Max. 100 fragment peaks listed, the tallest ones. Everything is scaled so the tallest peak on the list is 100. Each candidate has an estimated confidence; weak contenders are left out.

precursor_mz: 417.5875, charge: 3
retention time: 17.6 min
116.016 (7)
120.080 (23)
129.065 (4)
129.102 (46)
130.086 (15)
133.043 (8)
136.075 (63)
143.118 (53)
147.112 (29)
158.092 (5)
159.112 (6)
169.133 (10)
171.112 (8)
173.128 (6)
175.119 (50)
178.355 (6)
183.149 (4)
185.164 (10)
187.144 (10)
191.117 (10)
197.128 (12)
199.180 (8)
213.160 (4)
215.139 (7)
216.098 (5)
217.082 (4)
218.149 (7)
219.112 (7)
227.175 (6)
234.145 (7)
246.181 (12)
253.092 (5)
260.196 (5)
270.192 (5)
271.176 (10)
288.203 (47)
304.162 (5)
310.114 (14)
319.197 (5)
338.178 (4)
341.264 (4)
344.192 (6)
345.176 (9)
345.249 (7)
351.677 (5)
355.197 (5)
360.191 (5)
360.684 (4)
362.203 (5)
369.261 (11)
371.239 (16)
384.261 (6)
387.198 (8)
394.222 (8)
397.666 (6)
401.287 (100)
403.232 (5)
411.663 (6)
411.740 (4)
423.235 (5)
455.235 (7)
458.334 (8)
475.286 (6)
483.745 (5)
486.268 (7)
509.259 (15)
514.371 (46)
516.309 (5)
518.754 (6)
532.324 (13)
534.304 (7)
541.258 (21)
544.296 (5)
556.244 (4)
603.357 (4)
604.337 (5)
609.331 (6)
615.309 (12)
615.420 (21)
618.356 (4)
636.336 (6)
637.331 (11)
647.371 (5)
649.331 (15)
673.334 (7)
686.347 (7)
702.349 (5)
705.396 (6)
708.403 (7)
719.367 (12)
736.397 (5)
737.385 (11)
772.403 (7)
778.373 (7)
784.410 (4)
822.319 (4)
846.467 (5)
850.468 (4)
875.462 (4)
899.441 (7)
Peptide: KKYSETLILR - 0.99
Elemental formula: C57H99N15O16
Precursor mass error: +1.0 ppm
Intensity explained: 39%
Residues the ladder does not order: Y3-E5
Fragment annotation:
* 129.102 = b2++
* 136.075 = imm. Y
* 158.092 = y1-NH3
* 175.119 = y1
* 271.176 = y2-NH3
* 288.203 = y2
* 360.191 = b6-H2O++
* 360.684 = b6-NH3++
* 384.261 = y3-NH3
* 401.287 = y3
* 403.232 = b3-NH3
* 514.371 = y4
* 615.420 = y5
* 636.336 = b5
* 719.367 = b6-H2O
* 737.385 = b6
* 850.468 = b7
Looks chimeric with: RLTYDEIQSK (3+), giving y1 147.112, y2 234.145, b2 270.192, y3 362.203, b3 371.239, y4 475.286, b4 534.304, b5 649.331, b6 778.373

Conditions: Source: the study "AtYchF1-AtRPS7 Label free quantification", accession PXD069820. The sample originates from Arabidopsis thaliana. Protein cleavage by trypsin. Spectra were acquired by HCD fragmentation; the instrument was Orbitrap Fusion Lumos.